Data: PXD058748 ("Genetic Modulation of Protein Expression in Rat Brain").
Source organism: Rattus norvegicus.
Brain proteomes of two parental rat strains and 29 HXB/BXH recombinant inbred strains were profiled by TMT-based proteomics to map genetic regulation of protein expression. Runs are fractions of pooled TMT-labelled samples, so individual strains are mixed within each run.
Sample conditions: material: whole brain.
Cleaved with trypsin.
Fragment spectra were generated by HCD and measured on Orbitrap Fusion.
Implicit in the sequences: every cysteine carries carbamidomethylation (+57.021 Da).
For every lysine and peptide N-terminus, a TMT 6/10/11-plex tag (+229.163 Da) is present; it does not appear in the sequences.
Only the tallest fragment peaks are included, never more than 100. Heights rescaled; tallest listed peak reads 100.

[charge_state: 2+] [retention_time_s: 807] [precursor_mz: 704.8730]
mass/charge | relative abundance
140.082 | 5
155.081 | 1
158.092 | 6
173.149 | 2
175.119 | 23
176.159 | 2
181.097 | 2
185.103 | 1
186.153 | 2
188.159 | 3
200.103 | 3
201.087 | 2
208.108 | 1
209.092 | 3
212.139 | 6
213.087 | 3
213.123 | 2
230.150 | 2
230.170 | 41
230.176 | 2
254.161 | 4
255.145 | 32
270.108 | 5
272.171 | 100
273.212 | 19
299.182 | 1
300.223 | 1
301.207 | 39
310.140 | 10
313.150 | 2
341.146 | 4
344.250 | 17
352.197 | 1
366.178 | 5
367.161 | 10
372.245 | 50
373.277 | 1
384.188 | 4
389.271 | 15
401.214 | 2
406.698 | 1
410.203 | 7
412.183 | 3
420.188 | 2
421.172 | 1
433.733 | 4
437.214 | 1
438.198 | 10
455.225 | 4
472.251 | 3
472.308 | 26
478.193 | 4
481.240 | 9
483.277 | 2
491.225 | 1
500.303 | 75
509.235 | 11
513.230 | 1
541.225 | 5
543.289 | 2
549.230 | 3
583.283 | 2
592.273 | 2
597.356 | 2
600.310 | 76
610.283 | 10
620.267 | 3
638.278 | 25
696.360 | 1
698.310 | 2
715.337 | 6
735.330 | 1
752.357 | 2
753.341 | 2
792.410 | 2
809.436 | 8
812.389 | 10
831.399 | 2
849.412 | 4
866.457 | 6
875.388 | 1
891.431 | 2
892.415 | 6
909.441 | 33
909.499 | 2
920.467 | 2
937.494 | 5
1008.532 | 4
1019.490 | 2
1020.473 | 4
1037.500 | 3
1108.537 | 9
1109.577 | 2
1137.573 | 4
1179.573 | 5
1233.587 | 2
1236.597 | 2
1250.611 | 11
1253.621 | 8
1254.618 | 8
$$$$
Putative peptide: AAQPPDGAAEPR, 99%
Molecular formula: C57[13C]4H98N17[15N]O20
Theoretical neutral mass: 1407.7309 Da
Share of listed intensity explained: 79%
Protein's organism: Rattus norvegicus
Residues whose order the peaks leave open: none
Explained peaks:
m/z 272.17: y2
m/z 600.31: y6
m/z 500.30: b3
m/z 372.25: b2
m/z 230.17: whole tag
m/z 301.21: b1
m/z 909.44: y9
m/z 255.15: y2-NH3
m/z 472.31: a3
m/z 175.12: y1
m/z 273.21: a1
m/z 344.25: a2
m/z 509.24: internal PPDGAA
m/z 812.39: y8
m/z 438.20: internal QPPD
m/z 310.14: internal PPD
m/z 367.16: internal PPDG
m/z 1108.54: y11
m/z 809.44: b6
m/z 158.09: y1-NH3
m/z 715.34: y7
m/z 892.42: y9-NH3
m/z 866.46: b7
m/z 270.11: internal PDG
m/z 937.49: b8
m/z 541.23: internal PDGAAE
m/z 384.19: y3-NH3
m/z 1137.57: b10
m/z 1020.47: y10-NH3
m/z 455.23: y9^2
m/z 341.15: internal PDGA
m/z 1008.53: b9
m/z 254.16: y2-H2O
m/z 1037.50: y10
m/z 412.18: internal PDGAA
m/z 472.25: y4
m/z 200.10: internal AQ
m/z 213.09: internal PD
m/z 698.31: y7-NH3
m/z 891.43: y9-H2O
m/z 792.41: b6-NH3
m/z 401.21: y3
m/z 483.28: b3-NH3
m/z 597.36: b4
m/z 1109.58: a10
m/z 909.50: a8
m/z 201.09: internal AE
m/z 543.29: y5
m/z 583.28: y6-NH3
m/z 1019.49: y10-H2O
m/z 920.47: b8-NH3
m/z 696.36: prec-NH3^2
m/z 406.70: y8^2